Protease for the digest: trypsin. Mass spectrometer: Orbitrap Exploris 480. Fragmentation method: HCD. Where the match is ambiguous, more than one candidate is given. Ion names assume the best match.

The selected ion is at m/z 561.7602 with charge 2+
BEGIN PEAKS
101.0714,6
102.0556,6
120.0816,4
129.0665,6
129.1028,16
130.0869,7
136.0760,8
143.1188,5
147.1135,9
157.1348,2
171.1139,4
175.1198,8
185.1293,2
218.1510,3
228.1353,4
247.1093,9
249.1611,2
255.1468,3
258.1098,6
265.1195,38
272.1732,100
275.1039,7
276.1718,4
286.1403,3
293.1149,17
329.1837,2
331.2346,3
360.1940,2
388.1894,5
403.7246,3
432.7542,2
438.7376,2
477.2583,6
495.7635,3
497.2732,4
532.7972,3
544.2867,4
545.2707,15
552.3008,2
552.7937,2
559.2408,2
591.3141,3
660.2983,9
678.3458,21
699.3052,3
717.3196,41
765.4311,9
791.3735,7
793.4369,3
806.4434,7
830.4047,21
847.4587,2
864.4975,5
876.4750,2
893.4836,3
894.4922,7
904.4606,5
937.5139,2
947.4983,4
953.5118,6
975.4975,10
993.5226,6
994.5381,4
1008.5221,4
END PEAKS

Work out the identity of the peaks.
175.1198: y1 +R; 272.1732: y2 +P; 545.2707: y5 +GTD; 660.2983: y6 +D; 717.3196: y7 +G; 830.4047: y8 +L; 293.1149: b2 +EY; 255.1468: y2-NH3; 699.3052: y7-H2O; 275.1039: b2-H2O; 388.1894: b3-H2O; 102.0556: a1; 265.1195: a2; 286.1403: LGD internal; 136.0760: imm. Y

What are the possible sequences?
EYLGDGTDPR (confident)
Further peaks fit a co-eluting peptide: GIFKSSEVTR, 2+, precursor 562.31. Ions: 171.1139: b2; 591.3141: y5; 678.3458: y6; 806.4434: y7; 953.5118: y8